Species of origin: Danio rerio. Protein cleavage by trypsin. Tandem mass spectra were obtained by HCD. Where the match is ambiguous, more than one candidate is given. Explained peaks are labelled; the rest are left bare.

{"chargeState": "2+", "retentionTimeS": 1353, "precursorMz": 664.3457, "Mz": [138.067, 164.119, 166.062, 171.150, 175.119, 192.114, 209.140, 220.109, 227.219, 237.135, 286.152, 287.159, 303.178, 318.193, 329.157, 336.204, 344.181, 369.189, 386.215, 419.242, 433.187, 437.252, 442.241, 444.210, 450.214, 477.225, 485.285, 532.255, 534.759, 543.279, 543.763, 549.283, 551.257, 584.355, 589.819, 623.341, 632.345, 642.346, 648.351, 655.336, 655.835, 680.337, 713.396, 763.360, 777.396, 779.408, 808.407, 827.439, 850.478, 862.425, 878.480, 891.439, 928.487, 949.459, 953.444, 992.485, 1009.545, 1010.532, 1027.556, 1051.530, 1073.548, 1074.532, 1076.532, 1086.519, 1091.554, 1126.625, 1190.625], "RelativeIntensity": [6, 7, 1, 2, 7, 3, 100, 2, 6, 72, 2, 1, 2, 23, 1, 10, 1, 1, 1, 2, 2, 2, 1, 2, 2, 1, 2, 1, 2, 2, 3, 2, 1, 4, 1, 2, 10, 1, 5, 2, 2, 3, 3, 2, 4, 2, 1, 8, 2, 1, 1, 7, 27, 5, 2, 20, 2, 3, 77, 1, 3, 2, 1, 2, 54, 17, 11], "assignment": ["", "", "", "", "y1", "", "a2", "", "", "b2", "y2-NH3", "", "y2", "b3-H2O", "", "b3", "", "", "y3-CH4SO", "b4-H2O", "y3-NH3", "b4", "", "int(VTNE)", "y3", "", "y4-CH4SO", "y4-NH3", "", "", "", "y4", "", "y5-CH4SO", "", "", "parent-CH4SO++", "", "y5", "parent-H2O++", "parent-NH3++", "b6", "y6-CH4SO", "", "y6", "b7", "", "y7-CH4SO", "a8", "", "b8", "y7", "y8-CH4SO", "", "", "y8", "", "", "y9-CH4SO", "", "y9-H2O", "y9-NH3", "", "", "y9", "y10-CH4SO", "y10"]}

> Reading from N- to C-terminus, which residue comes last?
R = arginine.

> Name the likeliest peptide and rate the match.
HVVTNEVVM[+15.9949]QR - 99%